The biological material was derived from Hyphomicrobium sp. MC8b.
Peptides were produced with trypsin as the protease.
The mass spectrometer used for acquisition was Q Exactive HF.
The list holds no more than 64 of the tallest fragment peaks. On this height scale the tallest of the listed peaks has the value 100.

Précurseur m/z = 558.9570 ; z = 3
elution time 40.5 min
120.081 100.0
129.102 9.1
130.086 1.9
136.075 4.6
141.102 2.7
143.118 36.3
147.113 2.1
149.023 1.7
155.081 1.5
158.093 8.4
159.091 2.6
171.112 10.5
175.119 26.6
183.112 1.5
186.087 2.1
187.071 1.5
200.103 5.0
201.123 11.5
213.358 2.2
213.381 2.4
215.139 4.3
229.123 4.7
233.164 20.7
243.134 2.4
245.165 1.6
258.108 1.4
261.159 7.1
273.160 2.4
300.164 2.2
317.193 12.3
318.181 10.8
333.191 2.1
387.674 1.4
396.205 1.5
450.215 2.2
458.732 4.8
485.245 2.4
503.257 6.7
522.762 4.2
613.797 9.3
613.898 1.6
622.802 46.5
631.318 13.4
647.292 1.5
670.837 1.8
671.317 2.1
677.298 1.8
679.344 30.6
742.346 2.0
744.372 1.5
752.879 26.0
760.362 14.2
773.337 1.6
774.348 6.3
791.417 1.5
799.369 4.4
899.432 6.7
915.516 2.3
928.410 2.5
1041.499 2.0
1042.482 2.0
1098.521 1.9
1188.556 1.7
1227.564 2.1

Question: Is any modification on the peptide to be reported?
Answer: No modification to report.

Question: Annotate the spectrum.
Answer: Imm-F = 120.081; a_2 = 143.118; y_1-NH3 = 158.093; b_2 = 171.112; y_1 = 175.119; int. GAG = 186.087; int. EG = 187.071; int. AQ = 200.103; int. LE-CO = 215.139; int. LF-CO = 233.164; int. LE = 243.134; int. EGA = 258.108; int. LF = 261.159; y_3-NH3 = 300.164; y_3 = 317.193; b_3 = 318.181; y_9-NH3++ = 450.215; y_9++ = 458.732; y_5-H2O = 485.245; y_5 = 503.257; y_10++ = 522.762; y_12-H2O++ = 613.797; y_12++ = 622.802; y_7 = 631.318; b_13-H2O++ = 670.837; y_13++ = 679.344; y_8-H2O = 742.346; y_14-NH3++ = 744.372; y_14++ = 752.879; y_8 = 760.362; y_9-NH3 = 899.432; y_11-NH3 = 1098.521; y_12-NH3 = 1227.564

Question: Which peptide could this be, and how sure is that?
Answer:
- GLFLEAQREGAGEAAR | near certain, 99%

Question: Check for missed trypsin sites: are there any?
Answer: Total missed: 1 (after R8).